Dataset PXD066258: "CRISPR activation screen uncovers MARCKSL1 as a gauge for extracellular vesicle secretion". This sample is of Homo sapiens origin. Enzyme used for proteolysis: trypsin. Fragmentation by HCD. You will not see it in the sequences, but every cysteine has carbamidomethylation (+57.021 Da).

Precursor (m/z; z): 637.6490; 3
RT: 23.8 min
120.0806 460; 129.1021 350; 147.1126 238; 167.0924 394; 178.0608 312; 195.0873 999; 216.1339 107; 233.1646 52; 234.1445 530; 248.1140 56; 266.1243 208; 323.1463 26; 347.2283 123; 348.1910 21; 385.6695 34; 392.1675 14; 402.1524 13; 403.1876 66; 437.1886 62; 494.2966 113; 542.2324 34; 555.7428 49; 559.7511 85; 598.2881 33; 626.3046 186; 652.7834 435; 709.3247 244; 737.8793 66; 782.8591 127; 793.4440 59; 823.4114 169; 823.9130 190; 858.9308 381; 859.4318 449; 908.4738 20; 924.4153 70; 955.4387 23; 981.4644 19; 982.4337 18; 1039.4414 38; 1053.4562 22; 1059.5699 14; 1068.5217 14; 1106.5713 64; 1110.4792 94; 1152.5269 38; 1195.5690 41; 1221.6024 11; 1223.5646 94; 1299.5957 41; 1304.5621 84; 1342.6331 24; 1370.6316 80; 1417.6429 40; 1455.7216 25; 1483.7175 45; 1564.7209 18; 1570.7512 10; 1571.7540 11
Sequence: GHAGNPRDPTDEGIFISK, 99%
Chemical formula: C82H127N25O28
Calculated mass: 1909.9282 Da
Precursor mass error: -1.6 ppm
Share of listed intensity explained: 81%
Bond coverage: 13 of 17
Protein: Protein scribble homolog (SCRIB, Q14160)
Location: 1121-1138
Species: Homo sapiens
Order taken from the database: G1-H2, P6-R7, P9-T10, E12-G13
Assigned peaks:
147.1126	y1
234.1445	y2
347.2283	y3
494.2966	y4
793.4440	y7
908.4738	y8
1106.5713	y10
1221.6024	y11
737.8793	y13²⁺
823.4114	y15²⁺
858.9308	y16²⁺
195.0873	b2
266.1243	b3
323.1463	b4
437.1886	b5
403.1876	b8²⁺
559.7511	b11²⁺
1304.5621	b13
652.7834	b13²⁺
1417.6429	b14
709.3247	b14²⁺
1564.7209	b15
782.8591	b15²⁺
129.1021	y1-H2O
216.1339	y2-H2O
1571.7540	y14-NH3
248.1140	b3-H2O
167.0924	a2
348.1910	int(FIS)
120.0806	F immonium
823.9130	y15²⁺ iso1
859.4318	y16²⁺ iso1